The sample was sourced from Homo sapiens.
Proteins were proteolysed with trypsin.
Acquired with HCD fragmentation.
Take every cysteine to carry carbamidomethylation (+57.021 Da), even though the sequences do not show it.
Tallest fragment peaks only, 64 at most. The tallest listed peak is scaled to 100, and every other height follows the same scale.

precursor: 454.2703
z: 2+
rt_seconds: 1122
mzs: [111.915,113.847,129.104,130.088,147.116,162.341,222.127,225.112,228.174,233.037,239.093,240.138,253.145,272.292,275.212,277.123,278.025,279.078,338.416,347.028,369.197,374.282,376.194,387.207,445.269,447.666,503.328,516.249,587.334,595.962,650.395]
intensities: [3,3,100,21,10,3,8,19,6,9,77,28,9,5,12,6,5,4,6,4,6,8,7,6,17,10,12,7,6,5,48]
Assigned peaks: y1-18 at 129.104 | y1-17 at 130.088 | y1 at 147.116 | b2-18 at 240.138 | y2 at 275.212 | y3 at 374.282 | int(FEV) at 376.194 | b3-18 at 387.207 | precursor-18(2+) at 445.269 | y4 at 503.328 | b4-18 at 516.249 | y5 at 650.395
Top candidate: EKFEVKK
Certainty: 99%
Close rivals: none
PTMs: none
Protein match: Deoxyuridine 5'-triphosphate nucleotidohydrolase, mitochondrial (DUT, P33316)
Protein positions: 207-213
Species: Homo sapiens
Order taken from the database: E1-K2